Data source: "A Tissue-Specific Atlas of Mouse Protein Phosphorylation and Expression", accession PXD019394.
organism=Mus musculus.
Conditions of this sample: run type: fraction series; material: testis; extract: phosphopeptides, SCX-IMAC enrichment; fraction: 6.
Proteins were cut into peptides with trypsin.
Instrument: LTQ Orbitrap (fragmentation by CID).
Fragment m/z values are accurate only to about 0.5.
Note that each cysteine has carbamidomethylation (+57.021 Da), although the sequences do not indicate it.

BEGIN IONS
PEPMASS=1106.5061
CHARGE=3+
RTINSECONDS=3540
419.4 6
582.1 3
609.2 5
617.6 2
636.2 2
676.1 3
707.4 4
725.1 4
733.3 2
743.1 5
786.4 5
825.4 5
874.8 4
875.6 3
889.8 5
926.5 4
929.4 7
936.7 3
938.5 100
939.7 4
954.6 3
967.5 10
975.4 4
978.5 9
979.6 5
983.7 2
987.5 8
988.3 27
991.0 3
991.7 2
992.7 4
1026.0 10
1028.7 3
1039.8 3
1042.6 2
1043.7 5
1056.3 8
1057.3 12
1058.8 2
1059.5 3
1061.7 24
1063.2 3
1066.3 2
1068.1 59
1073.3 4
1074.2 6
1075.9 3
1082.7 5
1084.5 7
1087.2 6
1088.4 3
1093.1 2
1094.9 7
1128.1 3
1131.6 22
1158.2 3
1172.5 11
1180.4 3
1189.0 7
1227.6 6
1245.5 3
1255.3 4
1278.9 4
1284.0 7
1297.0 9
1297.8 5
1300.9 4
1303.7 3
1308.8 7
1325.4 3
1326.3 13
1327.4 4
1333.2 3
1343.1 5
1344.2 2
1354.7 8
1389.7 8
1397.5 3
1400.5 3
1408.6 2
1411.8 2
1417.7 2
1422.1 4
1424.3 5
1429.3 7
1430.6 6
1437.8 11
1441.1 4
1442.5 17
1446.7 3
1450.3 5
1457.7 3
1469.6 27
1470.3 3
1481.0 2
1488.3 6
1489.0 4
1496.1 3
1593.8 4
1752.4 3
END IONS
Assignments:
938.5,y16++
988.3,y17++
1026.0,y27+++
1056.3,b9
1131.6,y20++
1245.5,b12-H3PO4
1297.0,y23++
1325.4,b12-H2O
1354.7,y24++
1437.8,y25++
1442.5,b13
1450.3,b25++
1469.6,b26-H2O++
Candidates: {"LEVTS(+79.97)DSEDASEVPEWLREGEYVVVGTNK": 0.55, "LEVT(+79.97)SDSEDASEVPEWLREGEYVVVGTNK": 0.45}
These differ only in where the modification sits.
Organism: Mus musculus | Precursor neutral mass: 3316.496 Da